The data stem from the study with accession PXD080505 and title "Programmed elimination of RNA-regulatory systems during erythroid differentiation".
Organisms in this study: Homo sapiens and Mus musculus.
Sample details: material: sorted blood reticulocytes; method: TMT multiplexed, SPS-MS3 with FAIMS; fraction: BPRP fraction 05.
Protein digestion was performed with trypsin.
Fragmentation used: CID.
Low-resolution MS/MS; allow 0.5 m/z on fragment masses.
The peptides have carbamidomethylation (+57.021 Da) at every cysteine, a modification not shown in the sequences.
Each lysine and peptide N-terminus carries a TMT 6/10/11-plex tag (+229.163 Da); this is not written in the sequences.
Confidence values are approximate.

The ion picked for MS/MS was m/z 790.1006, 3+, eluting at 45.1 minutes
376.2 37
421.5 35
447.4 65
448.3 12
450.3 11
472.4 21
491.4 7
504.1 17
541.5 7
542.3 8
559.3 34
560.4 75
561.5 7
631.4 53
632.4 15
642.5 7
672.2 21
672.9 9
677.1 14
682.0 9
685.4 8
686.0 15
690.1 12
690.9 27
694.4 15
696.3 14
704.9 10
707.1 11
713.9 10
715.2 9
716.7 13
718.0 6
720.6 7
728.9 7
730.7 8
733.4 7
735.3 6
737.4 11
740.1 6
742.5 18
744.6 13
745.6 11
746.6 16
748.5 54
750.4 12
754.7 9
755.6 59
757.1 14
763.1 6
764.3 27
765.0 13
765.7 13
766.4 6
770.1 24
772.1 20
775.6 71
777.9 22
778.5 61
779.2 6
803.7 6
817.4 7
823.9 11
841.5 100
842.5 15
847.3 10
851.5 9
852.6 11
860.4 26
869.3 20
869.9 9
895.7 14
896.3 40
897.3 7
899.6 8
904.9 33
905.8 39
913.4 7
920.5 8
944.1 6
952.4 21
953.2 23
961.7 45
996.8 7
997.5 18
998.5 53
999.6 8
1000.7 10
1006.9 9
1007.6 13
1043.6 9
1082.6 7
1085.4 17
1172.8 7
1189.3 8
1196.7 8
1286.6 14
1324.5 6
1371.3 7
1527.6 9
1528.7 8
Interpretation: NGASPNEVSSNGT(-h2o)TPLAIAK
Confidence: moderate, 70%
Competing matches: NGASPNEVSSNGTT(-h2o)PLAIAK - very weak, 15%
The doubt is over which residue is modified.
Neutral mass: 2367.280 Da
Explained peaks under the best match:
  376.2 y1
  447.4 y2
  560.4 y3
  631.4 y4
  744.6 y5
  841.5 y6
  421.5 y6++
  1082.6 y9
  1196.7 y10
  642.5 y11++
  686.0 y12++
  735.3 y13++
  905.8 y16++
  559.3 b4
  899.6 b7
  998.5 b8
  1085.4 b9
  1286.6 b11
  672.2 b12++
  713.9 b13++
  1527.6 b14
  764.3 b14++
  869.9 b16++
  904.9 b17++
  961.7 b18++
  997.5 b19++
  1007.6 y8-H2O
  704.9 b13-H2O++
  755.6 b14-H2O++
  860.4 b16-H2O++
  952.4 b18-H2O++
  448.3 y2 M+1
  561.5 y3 M+1
  632.4 y4 M+1
  842.5 y6 M+1
  999.6 b8 M+1
  1528.7 b14 M+1